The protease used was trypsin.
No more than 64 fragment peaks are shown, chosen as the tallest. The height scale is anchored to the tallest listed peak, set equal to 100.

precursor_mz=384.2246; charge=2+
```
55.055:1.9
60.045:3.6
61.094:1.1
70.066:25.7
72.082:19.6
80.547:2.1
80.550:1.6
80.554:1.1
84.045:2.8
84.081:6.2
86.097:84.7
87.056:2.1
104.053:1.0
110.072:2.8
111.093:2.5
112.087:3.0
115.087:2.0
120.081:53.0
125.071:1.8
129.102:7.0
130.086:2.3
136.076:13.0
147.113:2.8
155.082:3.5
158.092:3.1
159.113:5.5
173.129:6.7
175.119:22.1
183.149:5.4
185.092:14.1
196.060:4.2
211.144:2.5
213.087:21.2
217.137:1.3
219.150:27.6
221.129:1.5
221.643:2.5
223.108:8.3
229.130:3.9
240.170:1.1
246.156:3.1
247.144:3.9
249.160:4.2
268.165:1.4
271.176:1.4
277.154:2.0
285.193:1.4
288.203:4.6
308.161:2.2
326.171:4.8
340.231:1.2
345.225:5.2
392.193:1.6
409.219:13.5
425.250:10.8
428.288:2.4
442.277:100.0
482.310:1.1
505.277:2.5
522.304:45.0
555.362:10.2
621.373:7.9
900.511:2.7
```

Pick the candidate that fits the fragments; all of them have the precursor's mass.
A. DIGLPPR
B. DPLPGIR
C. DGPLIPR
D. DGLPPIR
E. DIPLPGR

Candidate B.

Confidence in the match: very high, 99%
What each peak is:
442.277 y4
86.097 imm(L/I)
70.066 imm(P)
175.119 y1
213.087 b2
185.092 a2
425.250 y4-NH3
555.362 y5
183.149 int PL-CO
345.225 y3
326.171 b3
288.203 y2
155.082 int PG
158.092 y1-NH3
112.087 imm(R-NH3)
221.643 y4++
211.144 int PL
308.161 b3-H2O
268.165 int LPG
271.176 y2-NH3